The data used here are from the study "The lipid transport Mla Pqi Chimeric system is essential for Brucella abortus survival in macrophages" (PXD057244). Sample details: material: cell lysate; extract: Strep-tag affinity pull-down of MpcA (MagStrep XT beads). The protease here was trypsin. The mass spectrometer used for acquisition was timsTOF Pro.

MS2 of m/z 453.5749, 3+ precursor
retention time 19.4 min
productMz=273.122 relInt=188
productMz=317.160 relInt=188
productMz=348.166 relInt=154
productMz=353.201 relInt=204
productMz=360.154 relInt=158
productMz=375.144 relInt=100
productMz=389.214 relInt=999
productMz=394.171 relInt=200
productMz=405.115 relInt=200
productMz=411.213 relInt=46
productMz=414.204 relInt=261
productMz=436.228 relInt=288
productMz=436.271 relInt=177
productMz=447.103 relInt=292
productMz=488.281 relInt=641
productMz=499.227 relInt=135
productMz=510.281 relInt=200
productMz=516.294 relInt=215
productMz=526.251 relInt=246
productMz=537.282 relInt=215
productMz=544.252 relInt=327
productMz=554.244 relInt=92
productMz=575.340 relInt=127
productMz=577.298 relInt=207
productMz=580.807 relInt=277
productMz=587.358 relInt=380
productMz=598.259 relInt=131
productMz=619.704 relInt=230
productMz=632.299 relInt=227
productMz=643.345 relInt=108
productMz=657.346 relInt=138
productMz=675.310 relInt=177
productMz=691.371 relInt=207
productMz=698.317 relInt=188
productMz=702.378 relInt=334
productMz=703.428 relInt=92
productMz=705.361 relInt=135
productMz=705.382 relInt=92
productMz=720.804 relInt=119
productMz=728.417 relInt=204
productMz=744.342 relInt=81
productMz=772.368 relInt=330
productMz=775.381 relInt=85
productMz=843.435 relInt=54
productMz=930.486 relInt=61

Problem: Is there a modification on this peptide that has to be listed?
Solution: None.

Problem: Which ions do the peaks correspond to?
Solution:
mz,ion
389.214,y3 +VDR
488.281,y4 +V
587.358,y5 +V
702.378,y6 +D
930.486,y8 +DI
544.252,b4
657.346,b5 +I
772.368,b6 +D
436.228,b7^2 +V
273.122,y2-NH3
411.213,b3-H2O
526.251,b4-H2O

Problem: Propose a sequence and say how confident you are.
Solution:
#1 YKHDIDVVVDR, 0.99

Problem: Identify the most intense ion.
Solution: m/z 389.214 is assigned as y3, that is, the last 3 residues (VDR), charge 1+.